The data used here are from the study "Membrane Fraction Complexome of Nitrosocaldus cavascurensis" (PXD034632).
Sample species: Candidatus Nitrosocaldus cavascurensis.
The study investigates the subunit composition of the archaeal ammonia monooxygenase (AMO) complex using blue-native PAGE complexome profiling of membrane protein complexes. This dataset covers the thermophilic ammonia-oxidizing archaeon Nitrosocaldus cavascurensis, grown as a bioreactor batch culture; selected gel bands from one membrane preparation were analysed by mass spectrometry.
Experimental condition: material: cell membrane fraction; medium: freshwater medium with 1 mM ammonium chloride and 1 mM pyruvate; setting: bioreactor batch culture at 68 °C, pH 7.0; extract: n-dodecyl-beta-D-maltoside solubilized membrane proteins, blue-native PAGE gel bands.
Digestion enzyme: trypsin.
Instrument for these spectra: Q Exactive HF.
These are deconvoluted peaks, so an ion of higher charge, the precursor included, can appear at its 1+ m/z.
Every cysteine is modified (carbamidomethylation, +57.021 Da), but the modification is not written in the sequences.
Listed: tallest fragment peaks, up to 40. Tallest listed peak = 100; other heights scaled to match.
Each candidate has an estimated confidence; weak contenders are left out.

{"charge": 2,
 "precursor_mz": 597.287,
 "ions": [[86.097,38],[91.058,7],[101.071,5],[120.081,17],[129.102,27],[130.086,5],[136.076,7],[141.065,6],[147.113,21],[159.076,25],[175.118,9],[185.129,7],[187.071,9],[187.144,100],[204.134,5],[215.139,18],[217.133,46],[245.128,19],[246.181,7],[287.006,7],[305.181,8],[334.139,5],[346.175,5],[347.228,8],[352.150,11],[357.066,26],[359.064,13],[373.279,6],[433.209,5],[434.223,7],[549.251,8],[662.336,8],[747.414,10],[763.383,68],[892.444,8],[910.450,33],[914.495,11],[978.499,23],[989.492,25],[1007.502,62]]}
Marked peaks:
187.144: internal TL-CO
763.383: y7
1007.502: y9
217.133: internal PF-CO
86.097: immonium L/I
910.450: y8
129.102: y1-H2O
989.492: y9-H2O
159.076: a2
147.113: y1
245.128: internal PF
215.139: internal TL
120.081: immonium F
187.071: b2
549.251: y5
662.336: y6
892.444: y8-H2O
305.181: y3
434.223: y4
346.175: internal PFT
204.134: y2
130.086: y1-NH3
Likeliest peptide: DAPFTLDETGK
Estimated confidence: 99%
Formula: C52H80N12O20
Theoretical neutral mass: 1192.5612 Da
Explained intensity: 76%
Cleavages seen: 9 of 10
Species: Candidatus Nitrosocaldus
Neutral mass: 1192.559 Da
Specificity: one end was not made by the enzyme
Order taken from the database: D1-A2